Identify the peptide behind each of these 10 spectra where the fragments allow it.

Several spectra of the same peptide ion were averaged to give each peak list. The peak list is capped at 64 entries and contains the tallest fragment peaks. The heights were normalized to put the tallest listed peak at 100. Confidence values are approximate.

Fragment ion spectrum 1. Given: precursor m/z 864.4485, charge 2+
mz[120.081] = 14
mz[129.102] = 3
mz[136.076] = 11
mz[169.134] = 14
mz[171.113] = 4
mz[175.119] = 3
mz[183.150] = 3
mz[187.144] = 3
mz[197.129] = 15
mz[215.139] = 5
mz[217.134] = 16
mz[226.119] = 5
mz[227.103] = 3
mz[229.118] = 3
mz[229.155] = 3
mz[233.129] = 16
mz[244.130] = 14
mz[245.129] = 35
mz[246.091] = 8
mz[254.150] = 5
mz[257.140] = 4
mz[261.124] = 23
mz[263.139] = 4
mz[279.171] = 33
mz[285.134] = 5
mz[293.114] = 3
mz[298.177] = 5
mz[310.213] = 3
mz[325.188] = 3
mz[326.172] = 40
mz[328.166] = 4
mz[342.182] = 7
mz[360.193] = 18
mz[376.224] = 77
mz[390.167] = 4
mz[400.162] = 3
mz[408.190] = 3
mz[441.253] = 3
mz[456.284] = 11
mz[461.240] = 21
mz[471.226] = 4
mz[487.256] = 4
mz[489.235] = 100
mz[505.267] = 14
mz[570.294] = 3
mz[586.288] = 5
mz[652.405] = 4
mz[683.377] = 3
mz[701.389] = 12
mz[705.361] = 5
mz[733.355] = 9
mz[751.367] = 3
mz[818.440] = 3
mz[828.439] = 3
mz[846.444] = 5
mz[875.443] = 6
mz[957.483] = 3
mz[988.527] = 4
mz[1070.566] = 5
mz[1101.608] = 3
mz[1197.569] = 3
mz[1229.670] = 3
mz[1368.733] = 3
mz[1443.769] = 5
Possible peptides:
* HFDVQLLGGMVLNER, 90%
Matched intensity: 8% | Organism: Escherichia coli
Peak labels: 120.081 [F immonium], 175.119 [y1], 257.140 [a2], 285.134 [b2], 400.162 [b3], 875.443 [y8], 988.527 [y9], 1101.608 [y10], 1229.670 [y11], 1443.769 [y13]

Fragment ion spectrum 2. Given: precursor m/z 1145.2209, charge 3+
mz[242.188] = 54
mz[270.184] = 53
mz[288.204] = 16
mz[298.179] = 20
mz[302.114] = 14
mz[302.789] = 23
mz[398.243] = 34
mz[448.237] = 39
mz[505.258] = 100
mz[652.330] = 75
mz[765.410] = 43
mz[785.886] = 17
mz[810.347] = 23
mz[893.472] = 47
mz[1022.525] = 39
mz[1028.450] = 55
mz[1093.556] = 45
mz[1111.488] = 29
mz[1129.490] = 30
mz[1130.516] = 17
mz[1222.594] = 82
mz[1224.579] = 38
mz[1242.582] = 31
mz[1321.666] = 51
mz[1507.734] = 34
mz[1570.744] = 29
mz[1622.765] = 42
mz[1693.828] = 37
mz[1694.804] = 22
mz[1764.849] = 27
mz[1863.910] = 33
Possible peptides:
* HAVSADDNFATLTQVVAADWVEAEQLFGC(cam)LR, 99%
Matched intensity: 90% | Organism: Escherichia coli
Peak labels: 270.184 [internal VVA], 288.204 [y2], 302.114 [internal DW], 398.243 [internal QVVA], 448.237 [y3], 505.258 [y4], 652.330 [y5], 765.410 [y6], 785.886 [b15 2+], 810.347 [b8], 893.472 [y7], 1022.525 [y8], 1028.450 [b10], 1093.556 [y9], 1111.488 [b11-H2O], 1129.490 [b11], 1222.594 [y10], 1224.579 [b12-H2O], 1242.582 [b12], 1321.666 [y11], 1507.734 [y12], 1570.744 [b15], 1622.765 [y13], 1693.828 [y14], 1694.804 [y14 iso1], 1764.849 [y15], 1863.910 [y16]

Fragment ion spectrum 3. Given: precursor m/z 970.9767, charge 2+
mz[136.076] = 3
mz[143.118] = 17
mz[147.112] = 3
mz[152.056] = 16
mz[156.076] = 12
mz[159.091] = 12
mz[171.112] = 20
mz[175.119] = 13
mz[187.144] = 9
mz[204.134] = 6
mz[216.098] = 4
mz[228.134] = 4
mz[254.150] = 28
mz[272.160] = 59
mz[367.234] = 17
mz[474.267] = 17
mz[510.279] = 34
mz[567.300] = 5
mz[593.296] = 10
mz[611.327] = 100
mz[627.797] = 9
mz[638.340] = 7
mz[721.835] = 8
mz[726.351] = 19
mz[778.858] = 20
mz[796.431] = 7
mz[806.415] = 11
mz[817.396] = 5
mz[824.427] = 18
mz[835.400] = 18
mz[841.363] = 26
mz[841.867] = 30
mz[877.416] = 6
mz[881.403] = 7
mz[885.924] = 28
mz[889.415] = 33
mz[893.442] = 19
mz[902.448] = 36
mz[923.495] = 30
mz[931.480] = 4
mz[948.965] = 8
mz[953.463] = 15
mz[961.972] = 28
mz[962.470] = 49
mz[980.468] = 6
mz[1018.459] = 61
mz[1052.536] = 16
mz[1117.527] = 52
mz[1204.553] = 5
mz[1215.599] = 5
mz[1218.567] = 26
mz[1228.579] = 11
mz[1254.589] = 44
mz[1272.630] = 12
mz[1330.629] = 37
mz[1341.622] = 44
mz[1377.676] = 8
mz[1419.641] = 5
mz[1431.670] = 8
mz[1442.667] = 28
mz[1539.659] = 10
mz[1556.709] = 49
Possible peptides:
* GITINTSHVEYDTPTRH, 99%
Matched intensity: 75%
Peak labels: 136.076 [Y immonium], 143.118 [a2], 156.076 [y1], 171.112 [b2], 216.098 [internal NT], 228.134 [internal IN], 254.150 [b3-H2O], 272.160 [b3], 367.234 [b4-H2O], 510.279 [y4], 611.327 [y5], 627.797 [y10 2+], 721.835 [y12 2+], 726.351 [y6], 778.858 [y13 2+], 796.431 [a8], 806.415 [b8-H2O], 824.427 [b8], 835.400 [y14 2+], 877.416 [y15-NH3 2+], 885.924 [y15 2+], 889.415 [y7], 893.442 [b16 2+], 923.495 [b9], 961.972 [precursor-H2O 2+], 962.470 [precursor-NH3 2+], 1018.459 [y8], 1052.536 [b10], 1117.527 [y9], 1215.599 [b11], 1254.589 [y10], 1330.629 [b12], 1341.622 [y11], 1431.670 [b13], 1442.667 [y12], 1556.709 [y13]

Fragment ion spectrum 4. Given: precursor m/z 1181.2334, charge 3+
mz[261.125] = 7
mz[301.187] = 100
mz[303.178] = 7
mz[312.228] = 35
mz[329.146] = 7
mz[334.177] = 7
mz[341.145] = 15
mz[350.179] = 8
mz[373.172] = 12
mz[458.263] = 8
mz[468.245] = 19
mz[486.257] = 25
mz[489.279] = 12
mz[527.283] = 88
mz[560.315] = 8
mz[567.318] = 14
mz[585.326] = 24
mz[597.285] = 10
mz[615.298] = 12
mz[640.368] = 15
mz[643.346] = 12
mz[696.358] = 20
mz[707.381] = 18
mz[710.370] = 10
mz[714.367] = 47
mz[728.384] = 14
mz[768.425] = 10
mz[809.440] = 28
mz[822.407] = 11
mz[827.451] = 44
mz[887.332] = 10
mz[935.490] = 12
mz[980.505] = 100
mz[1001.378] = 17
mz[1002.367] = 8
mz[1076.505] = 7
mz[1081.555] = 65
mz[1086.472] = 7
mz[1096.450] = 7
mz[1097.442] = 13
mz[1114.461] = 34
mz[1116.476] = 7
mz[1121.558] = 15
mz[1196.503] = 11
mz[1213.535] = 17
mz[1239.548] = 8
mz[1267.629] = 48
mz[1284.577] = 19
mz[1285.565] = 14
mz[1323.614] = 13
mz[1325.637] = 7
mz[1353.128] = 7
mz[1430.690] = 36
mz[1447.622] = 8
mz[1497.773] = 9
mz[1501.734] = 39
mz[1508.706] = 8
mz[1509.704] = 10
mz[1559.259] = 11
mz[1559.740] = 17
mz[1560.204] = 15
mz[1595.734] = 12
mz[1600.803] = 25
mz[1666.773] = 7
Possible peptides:
* GSVELVEIPTNDETN(deam)DNIVAYWTPDQLPEPGK, 30%
* GSVELVEIPTNDETNDN(deam)IVAYWTPDQLPEPGK, 30%
* GSVELVEIPTN(deam)DETNDNIVAYWTPDQLPEPGK, 25%
Localization is not certain.
Organism: Escherichia coli
Peak labels (top candidate): 301.187 [y3], 334.177 [internal VAY], 341.145 [internal PDQ], 373.172 [b4], 458.263 [a5], 468.245 [b5-H2O], 486.257 [b5], 527.283 [y5], 567.318 [b6-H2O], 585.326 [b6], 640.368 [y6], 696.358 [b7-H2O], 714.367 [b7], 768.425 [y7], 809.440 [b8-H2O], 827.451 [b8], 980.505 [y9], 1081.555 [y10], 1267.629 [y11], 1430.690 [y12], 1501.734 [y13], 1600.803 [y14]

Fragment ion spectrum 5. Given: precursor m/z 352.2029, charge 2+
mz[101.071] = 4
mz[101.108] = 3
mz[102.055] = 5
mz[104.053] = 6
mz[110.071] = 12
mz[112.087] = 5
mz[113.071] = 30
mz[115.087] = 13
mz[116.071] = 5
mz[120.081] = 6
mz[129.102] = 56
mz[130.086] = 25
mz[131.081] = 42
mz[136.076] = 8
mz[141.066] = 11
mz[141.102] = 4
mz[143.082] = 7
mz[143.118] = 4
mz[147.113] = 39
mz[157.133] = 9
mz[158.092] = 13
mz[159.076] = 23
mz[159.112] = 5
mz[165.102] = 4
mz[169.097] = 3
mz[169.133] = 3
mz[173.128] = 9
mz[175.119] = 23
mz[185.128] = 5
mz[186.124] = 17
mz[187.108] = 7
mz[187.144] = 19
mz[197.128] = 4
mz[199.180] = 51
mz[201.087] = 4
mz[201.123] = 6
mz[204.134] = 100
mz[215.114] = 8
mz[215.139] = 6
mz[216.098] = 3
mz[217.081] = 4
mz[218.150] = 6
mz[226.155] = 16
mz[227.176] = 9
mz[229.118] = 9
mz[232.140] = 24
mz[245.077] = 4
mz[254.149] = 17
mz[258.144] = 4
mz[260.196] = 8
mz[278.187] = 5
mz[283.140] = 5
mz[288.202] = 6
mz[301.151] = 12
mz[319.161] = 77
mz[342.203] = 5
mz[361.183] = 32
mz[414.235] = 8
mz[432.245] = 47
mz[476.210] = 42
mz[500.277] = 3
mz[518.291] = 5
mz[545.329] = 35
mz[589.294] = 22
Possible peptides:
* GTLIDGK, 99%
Matched intensity: 62% | Organism: Escherichia coli
Peak labels: 101.108 [K immonium], 129.102 [y1-H2O], 130.086 [y1-NH3], 131.081 [a2], 141.066 [b2-H2O], 147.113 [y1], 159.076 [b2], 186.124 [y2-H2O], 187.108 [y2-NH3], 187.144 [internal TL-CO], 197.128 [internal TL-H2O], 199.180 [internal LI-CO], 201.123 [internal ID-CO], 204.134 [y2], 215.139 [internal TL], 227.176 [internal LI], 229.118 [internal ID], 254.149 [b3-H2O], 301.151 [y3-H2O], 319.161 [y3], 342.203 [internal LID], 414.235 [y4-H2O], 432.245 [y4], 545.329 [y5]

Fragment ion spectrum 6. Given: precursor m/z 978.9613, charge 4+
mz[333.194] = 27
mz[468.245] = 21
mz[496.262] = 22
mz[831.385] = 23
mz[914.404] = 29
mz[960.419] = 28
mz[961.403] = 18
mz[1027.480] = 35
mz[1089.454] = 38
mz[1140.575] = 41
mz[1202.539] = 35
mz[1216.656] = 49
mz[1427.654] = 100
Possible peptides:
* GVDDRDAANLLTNC(cam)EIVVDSSQLPQLEEGDYYWK, 90%
Matched intensity: 86% | Organism: Escherichia coli
Peak labels: 333.194 [y2], 468.245 [internal PQLE], 496.262 [y3], 831.385 [y6], 914.404 [b9], 960.419 [y7], 1027.480 [b10], 1089.454 [y8], 1140.575 [b11], 1202.539 [y9], 1427.654 [y11]

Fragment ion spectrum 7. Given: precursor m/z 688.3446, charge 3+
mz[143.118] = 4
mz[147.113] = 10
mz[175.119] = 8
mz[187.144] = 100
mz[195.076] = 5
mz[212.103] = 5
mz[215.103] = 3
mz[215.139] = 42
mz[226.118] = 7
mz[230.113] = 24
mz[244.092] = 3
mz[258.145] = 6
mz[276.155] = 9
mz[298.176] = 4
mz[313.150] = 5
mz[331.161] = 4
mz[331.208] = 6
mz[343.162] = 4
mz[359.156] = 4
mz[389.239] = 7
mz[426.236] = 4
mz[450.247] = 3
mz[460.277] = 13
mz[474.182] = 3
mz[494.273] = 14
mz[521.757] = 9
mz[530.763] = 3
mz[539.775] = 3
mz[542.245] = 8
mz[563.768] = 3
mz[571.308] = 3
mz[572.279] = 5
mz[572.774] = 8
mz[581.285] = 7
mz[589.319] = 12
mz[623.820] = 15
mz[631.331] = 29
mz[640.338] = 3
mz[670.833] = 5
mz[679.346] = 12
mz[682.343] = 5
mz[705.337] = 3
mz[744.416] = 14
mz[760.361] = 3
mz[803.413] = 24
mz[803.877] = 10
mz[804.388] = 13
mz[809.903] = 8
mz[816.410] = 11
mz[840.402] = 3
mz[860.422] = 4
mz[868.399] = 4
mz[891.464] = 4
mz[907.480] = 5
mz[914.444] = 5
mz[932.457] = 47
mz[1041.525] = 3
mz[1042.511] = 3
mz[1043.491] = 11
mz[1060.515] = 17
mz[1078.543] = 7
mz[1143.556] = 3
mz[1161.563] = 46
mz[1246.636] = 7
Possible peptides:
* GSVSLKEDPAGN(deam)YIHYGVR, 99%
Matched intensity: 17% | Organism: Escherichia coli
Peak labels: 175.119 [y1], 226.118 [b3-H2O], 313.150 [b4-H2O], 331.161 [b4], 331.208 [y3], 426.236 [b5-H2O], 494.273 [y4], 631.331 [y5], 682.343 [precursor-H2O 3+], 744.416 [y6], 816.410 [b8], 907.480 [y7], 1041.525 [b11]

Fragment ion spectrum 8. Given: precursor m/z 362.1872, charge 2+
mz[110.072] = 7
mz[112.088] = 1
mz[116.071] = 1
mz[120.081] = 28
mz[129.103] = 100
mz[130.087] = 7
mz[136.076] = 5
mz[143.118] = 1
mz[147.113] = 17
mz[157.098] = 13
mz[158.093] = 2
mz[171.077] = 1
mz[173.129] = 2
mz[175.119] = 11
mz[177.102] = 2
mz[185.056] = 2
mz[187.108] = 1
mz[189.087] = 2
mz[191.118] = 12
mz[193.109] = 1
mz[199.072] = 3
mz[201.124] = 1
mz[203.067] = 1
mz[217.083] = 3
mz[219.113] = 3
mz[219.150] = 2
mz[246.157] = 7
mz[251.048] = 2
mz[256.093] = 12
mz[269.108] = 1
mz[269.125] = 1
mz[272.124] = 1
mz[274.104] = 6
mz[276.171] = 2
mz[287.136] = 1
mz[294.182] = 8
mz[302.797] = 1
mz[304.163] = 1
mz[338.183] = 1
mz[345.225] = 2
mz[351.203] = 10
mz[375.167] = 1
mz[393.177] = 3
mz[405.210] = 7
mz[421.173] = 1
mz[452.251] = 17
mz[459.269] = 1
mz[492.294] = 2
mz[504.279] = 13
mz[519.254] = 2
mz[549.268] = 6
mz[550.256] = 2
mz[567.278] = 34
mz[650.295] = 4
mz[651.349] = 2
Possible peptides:
* GVDTGFK, 99%
Matched intensity: 71% | Organism: Escherichia coli
Peak labels: 120.081 [F immonium], 129.103 [a2], 130.087 [y1-NH3], 147.113 [y1], 157.098 [b2], 189.087 [internal DT-CO], 199.072 [internal DT-H2O], 217.083 [internal DT], 256.093 [internal DTG-H2O], 272.124 [b3], 274.104 [internal DTG], 276.171 [y2-H2O], 294.182 [y2], 351.203 [y3], 421.173 [internal DTGF], 452.251 [y4], 549.268 [y5-H2O], 550.256 [y5-NH3], 567.278 [y5]

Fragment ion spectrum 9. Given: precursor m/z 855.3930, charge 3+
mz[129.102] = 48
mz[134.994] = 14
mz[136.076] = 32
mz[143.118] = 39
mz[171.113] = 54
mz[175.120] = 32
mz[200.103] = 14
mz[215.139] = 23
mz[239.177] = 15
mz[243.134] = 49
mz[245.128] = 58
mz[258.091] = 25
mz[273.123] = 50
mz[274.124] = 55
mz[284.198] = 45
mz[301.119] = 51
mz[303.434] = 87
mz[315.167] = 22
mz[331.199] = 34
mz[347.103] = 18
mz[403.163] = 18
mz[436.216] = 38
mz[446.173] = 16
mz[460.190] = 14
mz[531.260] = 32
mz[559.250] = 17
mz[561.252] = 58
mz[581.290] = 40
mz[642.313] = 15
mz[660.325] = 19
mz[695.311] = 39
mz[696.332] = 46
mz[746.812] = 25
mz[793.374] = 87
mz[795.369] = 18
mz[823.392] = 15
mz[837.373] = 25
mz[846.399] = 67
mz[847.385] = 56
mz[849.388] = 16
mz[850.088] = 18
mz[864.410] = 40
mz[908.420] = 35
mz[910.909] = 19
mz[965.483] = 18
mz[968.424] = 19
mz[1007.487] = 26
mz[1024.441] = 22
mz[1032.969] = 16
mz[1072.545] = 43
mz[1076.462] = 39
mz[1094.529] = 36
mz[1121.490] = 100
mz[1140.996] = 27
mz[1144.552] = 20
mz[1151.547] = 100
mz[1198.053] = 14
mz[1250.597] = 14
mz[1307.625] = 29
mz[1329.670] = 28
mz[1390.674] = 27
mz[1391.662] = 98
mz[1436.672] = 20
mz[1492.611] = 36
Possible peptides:
* GLLESEDSKLPC(cam)NPC(cam)APDYSPSK, 99%
Matched intensity: 50%
Peak labels: 129.102 [y1-H2O], 136.076 [Y immonium], 143.118 [a2], 171.113 [b2], 215.139 [internal LE-CO], 243.134 [internal LE], 258.091 [internal PC(cam)], 284.198 [b3], 331.199 [y3], 561.252 [y10 2+], 581.290 [y5], 696.332 [y6], 746.812 [y13 2+], 793.374 [y7], 846.399 [y8-H2O], 847.385 [y8-NH3], 849.388 [precursor-H2O 3+], 864.410 [y8], 910.909 [y16 2+], 968.424 [y17 2+], 1024.441 [y9], 1032.969 [y18 2+], 1072.545 [b10], 1076.462 [y19 2+], 1121.490 [y10], 1140.996 [y20 2+], 1329.670 [b12], 1492.611 [y13]

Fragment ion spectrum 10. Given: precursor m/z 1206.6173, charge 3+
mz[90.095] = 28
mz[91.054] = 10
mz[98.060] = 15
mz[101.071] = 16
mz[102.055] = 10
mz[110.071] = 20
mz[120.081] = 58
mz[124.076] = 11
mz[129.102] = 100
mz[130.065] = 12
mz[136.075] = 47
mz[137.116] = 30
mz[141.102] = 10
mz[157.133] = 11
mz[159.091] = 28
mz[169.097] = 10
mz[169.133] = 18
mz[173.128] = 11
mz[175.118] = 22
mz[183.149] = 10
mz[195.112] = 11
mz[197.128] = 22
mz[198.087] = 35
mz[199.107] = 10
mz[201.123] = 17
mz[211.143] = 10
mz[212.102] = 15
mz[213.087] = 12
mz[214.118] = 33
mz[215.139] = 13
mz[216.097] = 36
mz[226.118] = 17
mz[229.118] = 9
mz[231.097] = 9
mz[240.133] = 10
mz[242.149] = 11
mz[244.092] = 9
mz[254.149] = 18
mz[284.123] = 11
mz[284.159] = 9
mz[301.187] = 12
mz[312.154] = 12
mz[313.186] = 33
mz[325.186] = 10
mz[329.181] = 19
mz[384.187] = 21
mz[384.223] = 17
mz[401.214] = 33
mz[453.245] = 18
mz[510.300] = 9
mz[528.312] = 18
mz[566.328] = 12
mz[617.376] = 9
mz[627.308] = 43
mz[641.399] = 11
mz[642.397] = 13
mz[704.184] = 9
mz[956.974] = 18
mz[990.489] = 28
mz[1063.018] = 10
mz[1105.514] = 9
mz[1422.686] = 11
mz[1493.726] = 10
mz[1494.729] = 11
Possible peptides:
* GSALKALEGDAEWEAKILELAGFLDSYIPEPER, 90%
Matched intensity: 41%
Peak labels: 102.055 [E immonium], 120.081 [F immonium], 136.075 [Y immonium], 159.091 [W immonium], 175.118 [y1], 198.087 [b3-H2O], 216.097 [b3], 242.149 [internal LAG], 244.092 [internal GDA], 301.187 [a4], 329.181 [b4], 384.187 [y3-NH3], 401.214 [y3], 510.300 [b6-H2O], 528.312 [b6], 627.308 [y5], 641.399 [b7], 990.489 [y8], 1105.514 [y9], 1422.686 [y12], 1493.726 [y13], 1494.729 [y13 iso1]

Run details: The sample was prepared from Escherichia coli. Fragmentation technique: HCD.